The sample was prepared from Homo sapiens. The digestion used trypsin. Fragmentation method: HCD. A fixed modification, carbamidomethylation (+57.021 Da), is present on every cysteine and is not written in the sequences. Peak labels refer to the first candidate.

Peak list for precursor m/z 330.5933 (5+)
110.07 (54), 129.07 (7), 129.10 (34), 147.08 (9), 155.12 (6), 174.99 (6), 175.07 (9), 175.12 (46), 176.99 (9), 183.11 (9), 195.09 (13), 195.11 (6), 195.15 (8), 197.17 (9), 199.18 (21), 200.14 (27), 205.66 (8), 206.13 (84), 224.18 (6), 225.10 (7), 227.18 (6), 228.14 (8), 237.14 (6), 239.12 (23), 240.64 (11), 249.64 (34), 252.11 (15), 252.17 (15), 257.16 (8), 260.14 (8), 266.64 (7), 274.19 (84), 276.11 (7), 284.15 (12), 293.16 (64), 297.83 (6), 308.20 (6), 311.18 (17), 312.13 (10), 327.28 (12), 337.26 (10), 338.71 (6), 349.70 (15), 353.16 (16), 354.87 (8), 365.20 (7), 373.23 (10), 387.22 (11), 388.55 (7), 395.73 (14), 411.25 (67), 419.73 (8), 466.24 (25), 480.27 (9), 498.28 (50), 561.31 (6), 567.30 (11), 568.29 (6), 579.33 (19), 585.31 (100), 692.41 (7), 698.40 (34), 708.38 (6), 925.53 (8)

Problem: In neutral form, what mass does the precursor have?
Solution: Computed: 1647.930 Da. Method: (m/z − 1.00728) × 5.

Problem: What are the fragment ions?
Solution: 175.12: y1 +R, 274.19: y2 +V, 411.25: y3 +H, 206.13: y3^2, 498.28: y4 +S, 249.64: y4^2, 585.31: y5 +S, 293.16: y5^2, 698.40: y6 +L, 349.70: y6^2, 925.53: y8 +NL, 354.87: y9^3 +H, 388.55: y10^3 +T, 260.14: b2 +MK, 373.23: b3 +L, 419.73: b7^2, 257.16: y2-NH3, 480.27: y4-H2O, 240.64: y4-H2O^2, 567.30: y5-H2O, 568.29: y5-NH3, 284.15: y5-H2O^2, 147.08: internal SS-CO, 175.07: internal SS, 199.18: internal LL-CO, 200.14: internal NL-CO, 225.10: internal SH, 227.18: internal LL, 228.14: internal NL, 237.14: internal HV, 239.12: internal TH, 252.11: internal HN, 312.13: internal SSH, 353.16: internal THN, 365.20: internal HNL, 466.24: internal LTHN, 110.07: imm H

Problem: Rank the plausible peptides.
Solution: MKLLTHNLLSSHVR
Confidence in the match: 0.99

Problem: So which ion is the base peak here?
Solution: The peak at m/z 585.31 is y5: the last 5 residues (SSHVR), charge 1+.

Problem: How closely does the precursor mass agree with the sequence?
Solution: Theoretical m/z = 330.5921, thus error = +3.5 ppm.